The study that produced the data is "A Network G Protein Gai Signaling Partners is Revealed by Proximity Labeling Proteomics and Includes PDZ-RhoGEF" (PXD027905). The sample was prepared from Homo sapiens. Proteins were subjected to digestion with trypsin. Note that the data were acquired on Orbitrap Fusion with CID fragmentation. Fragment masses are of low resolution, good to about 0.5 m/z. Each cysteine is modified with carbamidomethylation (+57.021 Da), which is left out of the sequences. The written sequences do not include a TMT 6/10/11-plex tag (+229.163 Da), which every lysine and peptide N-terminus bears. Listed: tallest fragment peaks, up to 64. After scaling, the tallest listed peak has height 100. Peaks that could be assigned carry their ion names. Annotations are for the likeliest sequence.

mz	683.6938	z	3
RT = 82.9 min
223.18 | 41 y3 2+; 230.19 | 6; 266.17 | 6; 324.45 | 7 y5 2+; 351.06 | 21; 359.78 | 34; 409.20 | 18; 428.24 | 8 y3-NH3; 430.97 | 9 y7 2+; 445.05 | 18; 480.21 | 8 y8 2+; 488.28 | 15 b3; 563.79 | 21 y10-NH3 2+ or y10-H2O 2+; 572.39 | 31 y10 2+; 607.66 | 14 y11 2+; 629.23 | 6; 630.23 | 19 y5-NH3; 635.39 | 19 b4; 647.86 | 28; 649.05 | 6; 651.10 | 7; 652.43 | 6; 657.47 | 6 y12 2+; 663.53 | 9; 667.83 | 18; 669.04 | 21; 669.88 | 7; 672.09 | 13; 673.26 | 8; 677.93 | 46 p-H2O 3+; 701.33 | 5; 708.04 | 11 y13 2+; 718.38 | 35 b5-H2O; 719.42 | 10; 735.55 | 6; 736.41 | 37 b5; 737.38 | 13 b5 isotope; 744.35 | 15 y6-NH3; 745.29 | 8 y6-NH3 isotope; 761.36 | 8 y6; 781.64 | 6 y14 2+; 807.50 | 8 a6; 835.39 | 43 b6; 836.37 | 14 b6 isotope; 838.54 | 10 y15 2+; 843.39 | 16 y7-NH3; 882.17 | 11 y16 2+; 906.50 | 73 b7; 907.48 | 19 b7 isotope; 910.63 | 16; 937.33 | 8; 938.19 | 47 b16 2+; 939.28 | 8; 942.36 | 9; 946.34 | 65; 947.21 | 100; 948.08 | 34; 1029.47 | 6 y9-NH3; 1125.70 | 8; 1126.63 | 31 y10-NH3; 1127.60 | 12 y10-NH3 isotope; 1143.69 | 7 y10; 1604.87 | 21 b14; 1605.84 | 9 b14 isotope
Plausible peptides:
* GSNFTVAPSVVNSDNRR	99%
Molecular formula: C83[13C]4H142N27[15N]O29 | Error: -0.3 ppm | Matched intensity: 58% | Bond coverage: 13 of 16 | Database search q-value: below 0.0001 | Protein match: Rho GTPase-activating protein 21 (ARHGAP21, Q5T5U3) | Residues: 555-571 | Measured neutral mass: 2048.060 Da